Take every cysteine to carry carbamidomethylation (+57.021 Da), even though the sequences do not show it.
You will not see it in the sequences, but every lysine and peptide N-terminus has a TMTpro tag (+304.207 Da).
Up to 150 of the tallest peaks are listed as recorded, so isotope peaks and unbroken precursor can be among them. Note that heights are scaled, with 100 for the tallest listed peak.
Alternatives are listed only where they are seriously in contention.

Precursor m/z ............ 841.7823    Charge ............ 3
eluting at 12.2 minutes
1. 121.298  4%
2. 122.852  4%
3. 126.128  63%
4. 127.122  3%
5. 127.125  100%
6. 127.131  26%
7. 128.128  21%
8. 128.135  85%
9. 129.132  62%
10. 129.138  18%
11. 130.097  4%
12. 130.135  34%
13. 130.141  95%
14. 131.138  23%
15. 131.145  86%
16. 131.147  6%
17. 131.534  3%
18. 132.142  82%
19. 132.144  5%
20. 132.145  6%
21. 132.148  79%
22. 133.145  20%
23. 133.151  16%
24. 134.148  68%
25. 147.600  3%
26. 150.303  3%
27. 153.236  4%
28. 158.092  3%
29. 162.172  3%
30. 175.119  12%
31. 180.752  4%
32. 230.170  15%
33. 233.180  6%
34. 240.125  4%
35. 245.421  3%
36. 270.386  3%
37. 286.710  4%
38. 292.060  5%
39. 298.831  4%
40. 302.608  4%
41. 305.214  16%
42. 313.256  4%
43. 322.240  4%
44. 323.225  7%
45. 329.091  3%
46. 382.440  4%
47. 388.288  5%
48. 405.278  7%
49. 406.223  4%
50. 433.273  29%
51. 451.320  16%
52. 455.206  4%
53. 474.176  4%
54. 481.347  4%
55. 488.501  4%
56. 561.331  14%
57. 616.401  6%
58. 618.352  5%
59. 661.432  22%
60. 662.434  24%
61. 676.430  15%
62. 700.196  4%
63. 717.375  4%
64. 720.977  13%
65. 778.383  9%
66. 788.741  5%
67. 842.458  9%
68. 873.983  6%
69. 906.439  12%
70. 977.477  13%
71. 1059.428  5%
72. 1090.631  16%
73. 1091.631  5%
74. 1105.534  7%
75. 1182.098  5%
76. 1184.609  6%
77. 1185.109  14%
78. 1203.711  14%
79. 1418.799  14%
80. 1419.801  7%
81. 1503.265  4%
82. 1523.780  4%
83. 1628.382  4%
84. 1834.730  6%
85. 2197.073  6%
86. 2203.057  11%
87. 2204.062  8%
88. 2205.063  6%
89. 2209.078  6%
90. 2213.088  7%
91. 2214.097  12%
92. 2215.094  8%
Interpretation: QQGCQAQSQLGGGSRPQK (prob. 99%)
Mods: only the fixed ones | Formula: C91[13C]14H177N31[15N]4O34S | Precursor mass error: -0.7 ppm | Cleavages seen: 11 of 17 | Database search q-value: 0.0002 | Source protein: DNA-binding protein SMUBP-2 (Ighmbp2, Q9EQN5) | Protein positions: 836-853 | Species: Rattus norvegicus
Peak assignments: [(126.13, "tag reporter"), (127.12, "tag reporter"), (127.13, "tag reporter"), (127.13, "tag reporter"), (128.13, "tag reporter"), (128.14, "tag reporter"), (129.13, "tag reporter"), (129.14, "tag reporter"), (130.14, "tag reporter"), (130.14, "tag reporter"), (131.14, "tag reporter"), (131.15, "tag reporter"), (131.15, "tag reporter"), (132.14, "tag reporter"), (132.14, "tag reporter"), (132.15, "tag reporter"), (132.15, "tag reporter"), (133.15, "tag reporter"), (133.15, "tag reporter"), (134.15, "tag reporter"), (305.21, "cleaved tag"), (405.28, "a1"), (433.27, "b1"), (451.32, "y1"), (474.18, "int QGCQ"), (561.33, "b2"), (618.35, "b3"), (676.43, "y3"), (778.38, "b4"), (906.44, "b5"), (977.48, "b6"), (1090.63, "y8"), (1091.63, "y8 isotope"), (1105.53, "b7"), (1203.71, "y9"), (1418.80, "y11"), (1419.80, "y11 isotope")]

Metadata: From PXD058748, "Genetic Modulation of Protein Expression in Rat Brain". The sample derives from Rattus norvegicus. Experimental condition: material: whole brain. Digestion: trypsin. Mass spectrometer: Orbitrap Fusion. Fragmentation method: HCD.